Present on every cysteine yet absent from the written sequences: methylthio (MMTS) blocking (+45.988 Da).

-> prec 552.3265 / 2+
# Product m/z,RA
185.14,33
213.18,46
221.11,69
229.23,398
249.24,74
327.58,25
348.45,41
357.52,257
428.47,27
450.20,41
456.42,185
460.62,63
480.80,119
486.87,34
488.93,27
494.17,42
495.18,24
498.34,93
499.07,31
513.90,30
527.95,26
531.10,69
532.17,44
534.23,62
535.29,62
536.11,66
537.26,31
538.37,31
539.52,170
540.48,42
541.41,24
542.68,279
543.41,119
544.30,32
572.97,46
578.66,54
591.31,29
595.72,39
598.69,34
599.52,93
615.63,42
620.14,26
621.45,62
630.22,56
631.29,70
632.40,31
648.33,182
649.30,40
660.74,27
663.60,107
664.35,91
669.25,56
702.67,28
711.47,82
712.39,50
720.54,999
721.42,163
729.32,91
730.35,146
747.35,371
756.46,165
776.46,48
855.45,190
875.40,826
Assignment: TFVSNVVKPL
Match probability: 0.99
Alternative assignments: none
Mods: none
Precursor mass error: -0.2 ppm
Bond coverage: 5 of 9
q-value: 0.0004
Taxon: Bemisia tabaci
Matched peaks:
  221.11 a2
  229.23 y2
  249.24 b2
  357.52 y3
  456.42 y4
  538.37 y5-NH3
  543.41 prec-H2O++
  630.22 b6-H2O
  631.29 b6-NH3
  632.40 b6-NH3 isotope
  648.33 b6
  649.30 b6 isotope
  729.32 b7-H2O
  730.35 b7-NH3
  747.35 b7
  756.46 y7
  855.45 y8
  875.40 b8

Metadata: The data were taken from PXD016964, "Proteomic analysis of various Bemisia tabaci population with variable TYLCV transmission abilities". The sample originates from Bemisia tabaci. Digestion enzyme: trypsin. Instrument of acquisition: LTQ Orbitrap Velos. MS2 resolution: low (0.5 m/z tolerance).